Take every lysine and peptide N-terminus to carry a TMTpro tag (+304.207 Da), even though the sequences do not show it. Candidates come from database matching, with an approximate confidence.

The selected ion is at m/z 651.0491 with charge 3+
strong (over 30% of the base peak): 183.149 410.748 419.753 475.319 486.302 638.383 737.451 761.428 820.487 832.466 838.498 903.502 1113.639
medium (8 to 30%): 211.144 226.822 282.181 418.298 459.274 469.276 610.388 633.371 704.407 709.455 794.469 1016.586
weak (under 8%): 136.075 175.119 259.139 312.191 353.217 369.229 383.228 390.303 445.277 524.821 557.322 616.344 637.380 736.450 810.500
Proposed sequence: LGYVTPLAAGAFPLTR [0.99]
Mods: only the fixed ones; Molecular formula: C86[13C]7H148N20[15N]2O23; Calculated mass: 1950.1263 Da; Precursor error: -0.4 ppm; Matched intensity: 87%; Precursor neutral mass: 1950.125 Da; Residues the ladder does not order: P13-T15
Fragment matches:
  175.119 y1
  486.302 y4
  633.371 y5
  704.407 y6
  761.428 y7
  832.466 y8
  903.502 y9
  1016.586 y10
  1113.639 y11
  557.322 y11^2
  418.298 b1
  475.319 b2
  638.383 b3
  737.451 b4
  838.498 b5
  259.139 y2-17
  469.276 y4-17
  616.344 y5-17
  820.487 b5-18
  390.303 a1
  610.388 a3
  709.455 a4
  810.500 a5
  183.149 PL-28 internal
  211.144 PL internal
  282.181 PLA internal
  312.191 TPL internal
  353.217 PLAA internal
  383.228 TPLA internal
  136.075 imm(Y)

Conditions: Peptides were generated by digestion with trypsin. The instrument was Orbitrap Fusion Lumos.